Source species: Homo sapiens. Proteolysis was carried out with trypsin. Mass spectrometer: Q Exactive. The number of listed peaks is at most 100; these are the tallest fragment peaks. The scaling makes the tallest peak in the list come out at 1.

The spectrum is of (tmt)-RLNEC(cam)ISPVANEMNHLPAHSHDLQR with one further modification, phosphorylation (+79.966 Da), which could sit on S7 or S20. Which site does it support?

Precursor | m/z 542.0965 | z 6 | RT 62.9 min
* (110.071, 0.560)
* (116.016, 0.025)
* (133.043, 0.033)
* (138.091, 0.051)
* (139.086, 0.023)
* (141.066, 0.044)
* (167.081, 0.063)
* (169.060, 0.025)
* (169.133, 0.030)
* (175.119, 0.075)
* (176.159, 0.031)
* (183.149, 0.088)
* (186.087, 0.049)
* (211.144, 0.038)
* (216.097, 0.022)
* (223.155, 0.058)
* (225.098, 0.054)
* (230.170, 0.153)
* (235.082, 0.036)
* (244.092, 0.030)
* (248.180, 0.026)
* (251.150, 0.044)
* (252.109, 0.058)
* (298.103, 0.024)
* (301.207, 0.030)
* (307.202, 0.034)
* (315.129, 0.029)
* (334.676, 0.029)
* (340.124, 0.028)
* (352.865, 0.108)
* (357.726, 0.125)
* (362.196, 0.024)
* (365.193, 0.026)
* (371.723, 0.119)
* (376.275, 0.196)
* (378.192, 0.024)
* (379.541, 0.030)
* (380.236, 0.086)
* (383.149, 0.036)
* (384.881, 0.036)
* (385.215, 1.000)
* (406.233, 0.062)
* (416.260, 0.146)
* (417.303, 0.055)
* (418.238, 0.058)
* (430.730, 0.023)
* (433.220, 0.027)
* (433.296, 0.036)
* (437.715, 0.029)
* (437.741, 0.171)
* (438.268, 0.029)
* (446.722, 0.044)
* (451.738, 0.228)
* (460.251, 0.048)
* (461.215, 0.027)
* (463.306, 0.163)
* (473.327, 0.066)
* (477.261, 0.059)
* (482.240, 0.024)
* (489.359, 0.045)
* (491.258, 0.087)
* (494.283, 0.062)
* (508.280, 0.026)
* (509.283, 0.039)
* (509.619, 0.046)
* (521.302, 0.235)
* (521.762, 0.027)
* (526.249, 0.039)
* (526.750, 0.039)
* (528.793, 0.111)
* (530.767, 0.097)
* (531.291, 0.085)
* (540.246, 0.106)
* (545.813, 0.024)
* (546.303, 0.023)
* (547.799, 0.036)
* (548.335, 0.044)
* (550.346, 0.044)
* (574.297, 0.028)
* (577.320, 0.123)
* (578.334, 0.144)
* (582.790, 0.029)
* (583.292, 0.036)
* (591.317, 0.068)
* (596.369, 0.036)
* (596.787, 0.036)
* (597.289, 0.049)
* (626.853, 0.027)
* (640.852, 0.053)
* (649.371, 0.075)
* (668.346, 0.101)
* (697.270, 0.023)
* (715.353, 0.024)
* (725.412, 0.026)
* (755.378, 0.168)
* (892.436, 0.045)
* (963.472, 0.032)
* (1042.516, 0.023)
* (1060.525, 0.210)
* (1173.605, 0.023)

The fragment evidence, y9++ at 530.767, y6+ at 755.378 and y9+ at 1060.525, agrees with S7 but not with S20. The modified residue is S7: (tmt)-RLNEC(cam)IS(ph)PVANEMNHLPAHSHDLQR.

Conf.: very strong, 99%
Annotation: 175.119 = y1+ +R; 416.260 = y3+ +LQ; 531.291 = y4+ +D; 668.346 = y5+ +H; 334.676 = y5++; 755.378 = y6+ +S; 378.192 = y6++; 892.436 = y7+ +H; 446.722 = y7++; 963.472 = y8+ +A; 482.240 = y8++; 1060.525 = y9+ +P; 530.767 = y9++; 1173.605 = y10+ +L; 307.202 = b3++ +(tmt)-RLN; 371.723 = b4++ +E; 451.738 = b5++ +C(cam); 508.280 = b6++ +I; 437.715 = y7-H2O++; 1042.516 = y9-H2O+; 521.762 = y9-H2O++; 596.369 = b3-NH3+; 725.412 = b4-NH3+; 591.317 = b8-H3PO4++; 640.852 = b9-H3PO4++; 315.129 = internal ANE; 340.124 = internal SHD; 365.193 = internal NHL; 383.149 = internal MNH; 110.071 = Imm-H; 133.043 = Imm-C(cam); 230.170 = whole tag